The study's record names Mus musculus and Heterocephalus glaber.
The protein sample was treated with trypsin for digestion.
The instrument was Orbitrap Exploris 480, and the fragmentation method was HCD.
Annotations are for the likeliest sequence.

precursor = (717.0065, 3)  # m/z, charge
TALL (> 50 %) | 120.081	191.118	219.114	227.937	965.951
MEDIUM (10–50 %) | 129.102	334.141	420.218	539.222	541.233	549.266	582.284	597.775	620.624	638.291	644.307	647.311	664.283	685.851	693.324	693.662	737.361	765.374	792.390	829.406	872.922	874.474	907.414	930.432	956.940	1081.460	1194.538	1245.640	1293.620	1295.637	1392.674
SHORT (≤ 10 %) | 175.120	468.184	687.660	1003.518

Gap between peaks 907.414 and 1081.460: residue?
gap=174.046; residue=cysteine (C) with propionamide; residue mass=174.046

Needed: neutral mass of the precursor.
M = (m/z − 1.00728) × 3 = 2147.998 Da.

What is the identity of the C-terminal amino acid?
It is arginine (R).

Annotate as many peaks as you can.
175.120: y1, 420.218: y4, 549.266: y5, 664.283: y6, 792.390: y7, 907.414: y8, 1081.460: y9, 541.233: y9 2+, 1194.538: y10, 597.775: y10 2+, 1293.620: y11, 647.311: y11 2+, 1392.674: y12, 765.374: y13 2+, 829.406: y15 2+, 872.922: y16 2+, 930.432: y17 2+, 620.624: y17 3+, 965.951: y18 2+, 644.307: y18 3+, 693.324: y19 3+, 219.114: b2, 956.940: y18-H2O 2+, 191.118: a2, 334.141: int(FAD), 120.081: Imm-F, 693.662: y19 3+ isotope

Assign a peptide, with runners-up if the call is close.
AFADSGAHVVIC(+71.04)DKDESSAR [probable, 90%]